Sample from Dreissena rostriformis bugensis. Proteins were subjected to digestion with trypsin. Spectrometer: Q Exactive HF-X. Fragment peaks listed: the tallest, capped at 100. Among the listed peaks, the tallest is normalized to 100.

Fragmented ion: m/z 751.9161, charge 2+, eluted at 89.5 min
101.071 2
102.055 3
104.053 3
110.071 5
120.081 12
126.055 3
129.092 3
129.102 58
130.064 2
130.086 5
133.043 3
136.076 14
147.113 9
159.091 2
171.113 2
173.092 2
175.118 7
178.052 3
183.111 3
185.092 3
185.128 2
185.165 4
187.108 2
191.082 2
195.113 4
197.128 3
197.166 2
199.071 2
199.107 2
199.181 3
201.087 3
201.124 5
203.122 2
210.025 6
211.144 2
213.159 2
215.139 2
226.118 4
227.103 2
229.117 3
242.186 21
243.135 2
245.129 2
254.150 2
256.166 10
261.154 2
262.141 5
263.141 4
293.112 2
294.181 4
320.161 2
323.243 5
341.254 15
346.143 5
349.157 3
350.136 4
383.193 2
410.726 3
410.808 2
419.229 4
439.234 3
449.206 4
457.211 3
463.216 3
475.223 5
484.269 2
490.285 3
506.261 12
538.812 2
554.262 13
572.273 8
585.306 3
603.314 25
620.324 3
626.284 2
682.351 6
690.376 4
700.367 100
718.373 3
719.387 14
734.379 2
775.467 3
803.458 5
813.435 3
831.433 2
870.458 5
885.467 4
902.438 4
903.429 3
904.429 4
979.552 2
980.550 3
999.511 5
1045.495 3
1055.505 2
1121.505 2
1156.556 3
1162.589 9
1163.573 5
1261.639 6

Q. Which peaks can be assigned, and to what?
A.
- 102.055: E immonium
- 120.081: F immonium
- 129.102: y1-H2O
- 130.086: y1-NH3
- 136.076: Y immonium
- 147.113: y1
- 171.113: int GI
- 195.113: int PP
- 211.144: int IP
- 242.186: b2
- 245.129: int PF
- 262.141: y2
- 263.141: int VY
- 293.112: int YE
- 323.243: b3-H2O
- 341.254: b3
- 350.136: int YEG
- 439.234: int PPPF
- 449.206: int VYEG
- 457.211: int PPFD
- 463.216: int YEGI
- 490.285: b9-H2O++
- 506.261: y4
- 538.812: b10-H2O++
- 554.262: int PPPFD
- 585.306: y5-H2O
- 603.314: y5
- 682.351: y6-H2O
- 690.376: b6
- 700.367: y6
- 775.467: a7
- 803.458: b7
- 813.435: y7
- 870.458: y8
- 979.552: b9-H2O
- 980.550: b9-NH3
- 999.511: y9
- 1162.589: y10
- 1261.639: y11

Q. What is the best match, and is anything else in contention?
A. LKVYEGIPPPFDK, 0.99

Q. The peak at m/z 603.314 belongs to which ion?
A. Assignment for m/z 603.314: y5, i.e. the last 5 residues (PPFDK), charge 1+.